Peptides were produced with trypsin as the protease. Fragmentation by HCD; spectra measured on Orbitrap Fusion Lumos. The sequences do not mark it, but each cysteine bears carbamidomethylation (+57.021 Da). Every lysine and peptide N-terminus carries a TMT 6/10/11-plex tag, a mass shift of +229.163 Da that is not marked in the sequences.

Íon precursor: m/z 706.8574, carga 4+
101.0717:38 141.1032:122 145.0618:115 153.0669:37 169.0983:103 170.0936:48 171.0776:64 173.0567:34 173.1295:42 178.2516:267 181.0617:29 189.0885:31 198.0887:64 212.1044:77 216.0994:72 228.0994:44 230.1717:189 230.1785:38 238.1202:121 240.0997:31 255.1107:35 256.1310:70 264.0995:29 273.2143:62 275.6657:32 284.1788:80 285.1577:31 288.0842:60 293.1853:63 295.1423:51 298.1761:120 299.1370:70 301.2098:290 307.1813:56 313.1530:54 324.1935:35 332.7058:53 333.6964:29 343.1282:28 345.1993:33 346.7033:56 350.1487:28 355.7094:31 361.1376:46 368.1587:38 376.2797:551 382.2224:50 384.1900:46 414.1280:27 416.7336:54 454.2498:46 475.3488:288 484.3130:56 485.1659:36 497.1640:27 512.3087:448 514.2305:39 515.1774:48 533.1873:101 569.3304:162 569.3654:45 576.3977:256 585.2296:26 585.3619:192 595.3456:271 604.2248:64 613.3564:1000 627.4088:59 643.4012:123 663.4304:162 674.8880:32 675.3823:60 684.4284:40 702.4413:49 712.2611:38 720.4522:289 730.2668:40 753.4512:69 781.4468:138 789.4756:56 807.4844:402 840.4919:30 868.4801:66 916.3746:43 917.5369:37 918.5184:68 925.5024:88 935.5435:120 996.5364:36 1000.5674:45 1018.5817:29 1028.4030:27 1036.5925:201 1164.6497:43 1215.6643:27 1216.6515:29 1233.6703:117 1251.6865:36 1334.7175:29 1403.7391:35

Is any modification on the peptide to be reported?
Yes, it is modified: oxidation on M15.

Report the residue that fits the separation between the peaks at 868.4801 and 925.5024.
The spacing comes out at 57.0223. That corresponds to glycine (G), residue mass 57.0215.

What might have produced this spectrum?
* APNTPASGANGDGSM[Oxidation]SQTQSGSTVK	very strong

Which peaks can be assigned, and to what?
101.07 -> imm Q; 141.10 -> internal-PA-CO; 145.06 -> internal-SG; 169.10 -> internal-PA; 171.08 -> internal-ST-H2O; 173.06 -> internal-GD; 189.09 -> internal-ST; 198.09 -> internal-NT-H2O; 212.10 -> internal-PN; 216.10 -> internal-NT; 230.17 -> intact tag; 238.12 -> internal-PAS-H2O; 256.13 -> internal-PAS; 273.21 -> a1; 295.14 -> internal-PNT-H2O; 301.21 -> b1; 313.15 -> internal-PNT; 376.28 -> y1; 384.19 -> internal-NTPA; 475.35 -> y2; 484.31 -> a3; 512.31 -> b3; 576.40 -> y3; 585.36 -> a4; 595.35 -> b4-H2O; 613.36 -> b4; 663.43 -> y4; 702.44 -> y5-H2O; 720.45 -> y5; 753.45 -> a6; 781.45 -> b6; 789.48 -> y6-H2O; 807.48 -> y6; 868.48 -> b7; 917.54 -> y7-H2O; 918.52 -> y7-NH3; 925.50 -> b8; 935.54 -> y7; 996.54 -> b9; 1018.58 -> y8-H2O; 1036.59 -> y8; 1164.65 -> y9; 1233.67 -> y10-H2O; 1251.69 -> y10; 1334.72 -> y11-CH4SO